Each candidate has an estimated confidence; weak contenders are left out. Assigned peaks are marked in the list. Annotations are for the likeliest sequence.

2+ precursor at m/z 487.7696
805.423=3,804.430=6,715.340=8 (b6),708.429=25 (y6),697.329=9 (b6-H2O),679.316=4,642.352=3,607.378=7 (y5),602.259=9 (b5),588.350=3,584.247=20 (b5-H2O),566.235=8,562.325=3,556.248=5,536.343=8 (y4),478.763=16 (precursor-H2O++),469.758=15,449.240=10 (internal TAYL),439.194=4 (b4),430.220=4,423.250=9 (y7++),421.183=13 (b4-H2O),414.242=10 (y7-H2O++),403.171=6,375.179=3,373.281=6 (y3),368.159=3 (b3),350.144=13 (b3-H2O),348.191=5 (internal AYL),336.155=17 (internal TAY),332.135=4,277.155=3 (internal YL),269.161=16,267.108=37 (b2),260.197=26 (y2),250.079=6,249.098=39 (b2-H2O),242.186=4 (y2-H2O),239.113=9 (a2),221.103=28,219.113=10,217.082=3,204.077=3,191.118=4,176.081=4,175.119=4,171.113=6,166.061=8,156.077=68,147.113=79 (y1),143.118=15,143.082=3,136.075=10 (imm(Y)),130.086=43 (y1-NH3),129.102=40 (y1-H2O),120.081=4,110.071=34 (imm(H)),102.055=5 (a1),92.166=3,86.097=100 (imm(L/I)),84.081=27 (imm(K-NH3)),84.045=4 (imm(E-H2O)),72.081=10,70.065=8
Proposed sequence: EHTAYLIK, confident
Calculated monoisotopic mass: 973.5233 Da | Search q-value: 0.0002 | Taxon: Mus musculus | Measured neutral mass: 973.525 Da

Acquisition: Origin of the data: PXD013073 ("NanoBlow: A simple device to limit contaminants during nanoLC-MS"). The sample originates from Mus musculus. Sample conditions: material: brain tryptic digest; dose: 500 ng peptide injected. Proteins were cut into peptides with trypsin. Instrument: Q Exactive, HCD.